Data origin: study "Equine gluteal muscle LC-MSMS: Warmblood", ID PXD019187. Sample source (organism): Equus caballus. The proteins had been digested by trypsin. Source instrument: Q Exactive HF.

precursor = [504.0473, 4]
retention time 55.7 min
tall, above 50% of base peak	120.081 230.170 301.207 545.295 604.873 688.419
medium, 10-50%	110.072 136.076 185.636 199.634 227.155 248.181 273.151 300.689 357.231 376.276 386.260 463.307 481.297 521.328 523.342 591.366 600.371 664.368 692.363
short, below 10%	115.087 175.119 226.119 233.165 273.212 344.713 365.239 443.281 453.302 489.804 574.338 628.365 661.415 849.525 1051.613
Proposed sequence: (tmt)-APM(ox)FIYK(tmt)PQSK(tmt) (confident)
Modifications: a TMT 6/10/11-plex tag on the N-terminus, oxidation on M3, a TMT 6/10/11-plex tag on K7 and a TMT 6/10/11-plex tag on K11; Monoisotopic mass: 2012.1737 Da; Mass error: -6.8 ppm; Intensity explained: 72%; Bonds covered: 9 of 10; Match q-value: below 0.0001; Measured neutral mass: 2012.160 Da; Residues whose order the peaks leave open: P2-M3
Interpreted peaks: {"120.081": "immonium F", "136.076": "immonium Y", "226.119": "internal-PQ", "230.170": "tag ion", "273.212": "a1", "301.207": "b1", "344.713": "y4++", "376.276": "y1", "463.307": "y2", "481.297": "b3-CH4SO", "521.328": "internal-YK(tmt)", "523.342": "y5++", "545.295": "b3", "574.338": "y3-NH3", "591.366": "y3", "604.873": "y6++", "628.365": "b4-CH4SO", "661.415": "y7++", "664.368": "a4", "688.419": "y4", "692.363": "b4"}